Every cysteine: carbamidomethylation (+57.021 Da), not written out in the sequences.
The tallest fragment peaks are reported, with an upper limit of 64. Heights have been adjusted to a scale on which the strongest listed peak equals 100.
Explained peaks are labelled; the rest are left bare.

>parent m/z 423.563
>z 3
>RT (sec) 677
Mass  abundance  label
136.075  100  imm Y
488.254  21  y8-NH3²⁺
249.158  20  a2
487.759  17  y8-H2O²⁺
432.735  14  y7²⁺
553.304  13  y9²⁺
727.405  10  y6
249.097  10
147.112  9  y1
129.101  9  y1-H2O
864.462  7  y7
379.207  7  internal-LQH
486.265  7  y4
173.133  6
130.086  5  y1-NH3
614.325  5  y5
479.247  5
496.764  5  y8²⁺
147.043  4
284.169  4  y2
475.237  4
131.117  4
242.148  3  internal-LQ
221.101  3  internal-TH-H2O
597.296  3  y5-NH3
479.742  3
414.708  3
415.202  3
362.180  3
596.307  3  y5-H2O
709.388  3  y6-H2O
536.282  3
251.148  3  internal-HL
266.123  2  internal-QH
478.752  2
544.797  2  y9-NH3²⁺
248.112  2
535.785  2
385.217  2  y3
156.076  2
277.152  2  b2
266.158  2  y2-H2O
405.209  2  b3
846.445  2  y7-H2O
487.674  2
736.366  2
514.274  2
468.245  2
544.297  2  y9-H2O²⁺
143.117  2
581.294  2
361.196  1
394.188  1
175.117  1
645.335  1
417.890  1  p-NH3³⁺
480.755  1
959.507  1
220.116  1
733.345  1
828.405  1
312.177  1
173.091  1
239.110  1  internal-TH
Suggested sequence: YLQHLQTTHK
ID confidence: 0.99
Modifications: none; Share of listed intensity explained: 78%; Bond coverage: 9 of 9; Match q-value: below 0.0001; Precursor neutral mass: 1267.667 Da

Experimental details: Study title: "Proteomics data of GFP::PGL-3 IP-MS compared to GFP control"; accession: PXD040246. The analysed material came from Caenorhabditis elegans. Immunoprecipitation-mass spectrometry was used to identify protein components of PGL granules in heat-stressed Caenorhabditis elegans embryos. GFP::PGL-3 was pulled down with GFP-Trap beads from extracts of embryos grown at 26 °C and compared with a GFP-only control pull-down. Sample conditions: material: embryos; treatment: heat stress (26 °C); extract: GFP-Trap immunoprecipitation. Enzyme: trypsin. Instrument used: Orbitrap Exploris 480. Fragmentation used: HCD.